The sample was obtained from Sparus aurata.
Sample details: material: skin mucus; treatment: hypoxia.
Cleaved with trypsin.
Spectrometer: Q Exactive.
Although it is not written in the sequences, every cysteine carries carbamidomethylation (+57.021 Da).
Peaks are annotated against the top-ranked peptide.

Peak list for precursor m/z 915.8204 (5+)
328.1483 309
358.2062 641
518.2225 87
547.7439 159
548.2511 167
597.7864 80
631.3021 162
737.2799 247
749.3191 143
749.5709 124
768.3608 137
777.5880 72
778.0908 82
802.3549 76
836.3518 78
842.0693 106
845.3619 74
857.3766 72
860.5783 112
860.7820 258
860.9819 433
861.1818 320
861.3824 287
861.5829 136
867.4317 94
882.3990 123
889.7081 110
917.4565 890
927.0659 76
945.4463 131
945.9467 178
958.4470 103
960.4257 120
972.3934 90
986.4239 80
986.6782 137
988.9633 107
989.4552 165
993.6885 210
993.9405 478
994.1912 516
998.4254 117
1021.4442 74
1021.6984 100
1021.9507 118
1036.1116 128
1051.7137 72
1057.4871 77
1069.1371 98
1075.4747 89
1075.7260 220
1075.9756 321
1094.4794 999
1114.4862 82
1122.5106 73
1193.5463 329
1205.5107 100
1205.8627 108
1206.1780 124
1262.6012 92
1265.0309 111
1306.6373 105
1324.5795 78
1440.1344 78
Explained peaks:
358.2062 → y3 +PNK
631.3021 → y6 +ASD
768.3608 → y7 +H
882.3990 → y8 +N
1094.4794 → y10 +PD
547.7439 → y10^2+
1193.5463 → y11 +V
1306.6373 → y12 +I
945.4463 → y17^2+
988.9633 → y18^2+ +S
1057.4871 → y19^2+ +H
1114.4862 → y29^3+
1324.5795 → y35^3+
860.5783 → y38^5+ +PTE
328.1483 → internal PTE
518.2225 → internal PGEYA
860.7820 → y38^5+ isotope
860.9819 → y38^5+ 2nd isotope
861.1818 → y38^5+ 3rd isotope
945.9467 → y17^2+ isotope
Match: YLPTEPGEYAIHVTCDEEDIEHSPFMAHIVPDNHASDPNK (0.90)
Calculated monoisotopic mass: 4574.0431 Da
Error: +4.9 ppm
Species: Sparus aurata
Observed mass: 4574.066 Da
Stretches of unproven order: Y1-L2, P3-E5, P6-I11, H12-E21, P24-H28, P31-D32, A35-D37, P38-K40